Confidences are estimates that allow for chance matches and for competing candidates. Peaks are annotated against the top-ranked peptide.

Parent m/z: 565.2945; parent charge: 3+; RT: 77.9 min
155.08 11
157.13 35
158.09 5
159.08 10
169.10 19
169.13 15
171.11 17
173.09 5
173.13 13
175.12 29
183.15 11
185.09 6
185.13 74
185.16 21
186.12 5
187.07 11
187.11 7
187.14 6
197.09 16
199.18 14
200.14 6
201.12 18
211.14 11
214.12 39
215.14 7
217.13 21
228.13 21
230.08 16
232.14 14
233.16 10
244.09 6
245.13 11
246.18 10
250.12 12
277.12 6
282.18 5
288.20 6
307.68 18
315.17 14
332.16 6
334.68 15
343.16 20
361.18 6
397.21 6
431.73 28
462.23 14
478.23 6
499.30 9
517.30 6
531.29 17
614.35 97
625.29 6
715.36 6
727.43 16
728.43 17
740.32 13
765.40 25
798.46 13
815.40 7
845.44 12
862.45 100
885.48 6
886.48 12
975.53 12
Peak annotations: y_1 +R 175.12; y_2 +G 232.14; y_3 +E 361.18; y_5 +GI 531.29; y_6++ +H 334.68; y_7 +P 765.40; y_8 +P 862.45; y_8++ 431.73; y_9 +I 975.53; b_2 +VN 214.12; y_1-NH3 158.09; b_2-NH3 197.09; a_2 186.12; internal GGI 228.13; internal DGG 230.08; internal DGGI 343.16
Peptide call: VNYDGGIIPPHGIEGR, high, 99%
Calculated monoisotopic mass: 1692.8584 Da
Precursor error: +1.9 ppm
Matched intensity: 35%
Bonds covered: 9 of 15
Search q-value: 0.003
Order taken from the database: V1-N2, Y3-I7, G12-I13

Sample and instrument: Enzymatic digestion was performed using trypsin. The spectra come from Q Exactive, and fragmentation was by HCD.